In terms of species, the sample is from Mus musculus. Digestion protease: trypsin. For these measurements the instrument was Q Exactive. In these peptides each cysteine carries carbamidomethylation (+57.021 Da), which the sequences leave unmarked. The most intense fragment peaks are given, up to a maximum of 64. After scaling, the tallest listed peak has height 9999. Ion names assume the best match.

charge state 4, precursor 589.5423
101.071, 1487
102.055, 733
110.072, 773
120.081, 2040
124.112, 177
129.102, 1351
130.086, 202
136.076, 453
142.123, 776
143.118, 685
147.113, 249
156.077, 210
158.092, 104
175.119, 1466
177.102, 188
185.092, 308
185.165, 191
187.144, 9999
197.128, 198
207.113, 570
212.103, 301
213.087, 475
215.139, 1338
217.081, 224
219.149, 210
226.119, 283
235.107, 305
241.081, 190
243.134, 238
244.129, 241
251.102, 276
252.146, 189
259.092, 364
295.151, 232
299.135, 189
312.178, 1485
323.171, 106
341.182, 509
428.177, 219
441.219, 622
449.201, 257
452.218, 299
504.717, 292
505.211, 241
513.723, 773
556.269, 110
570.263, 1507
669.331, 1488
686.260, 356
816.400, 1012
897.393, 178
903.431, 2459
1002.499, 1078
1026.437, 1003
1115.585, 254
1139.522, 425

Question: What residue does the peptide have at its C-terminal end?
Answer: Arginine [R].

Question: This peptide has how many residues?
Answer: 20 residues long.

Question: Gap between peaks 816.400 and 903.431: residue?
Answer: The difference is 87.031, which corresponds to serine (S), residue mass 87.032.

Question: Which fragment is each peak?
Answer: y(1) at 175.119; y(2) at 312.178; y(3) at 441.219; y(4) at 570.263; y(5) at 669.331; y(6) at 816.400; y(7) at 903.431; y(7)^2 at 452.218; y(8) at 1002.499; y(9) at 1115.585; b(2) at 215.139; b(10)^2 at 556.269; y(1)-17 at 158.092; y(2)-17 at 295.151; b(2)-18 at 197.128; a(2) at 187.144; internal PD-28 at 185.092; internal SF-28 at 207.113; internal PN at 212.103; internal PD at 213.087; internal SE at 217.081; internal SF at 235.107; internal EE-18 at 241.081; internal EI at 243.134; internal DK at 244.129; internal EE at 259.092; internal PNS at 299.135; internal PDK at 341.182; internal PNSE at 428.177; internal PNSEEE at 686.260; imm(E) at 102.055; imm(H) at 110.072; imm(F) at 120.081

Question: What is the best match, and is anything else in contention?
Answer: TIPDKPNSEEEIVSFVEEHR, 99%

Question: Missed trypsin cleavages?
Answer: No site was missed.

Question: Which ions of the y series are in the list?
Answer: y1, y2, y3, y4, y5, y6, y7, y8 and y9.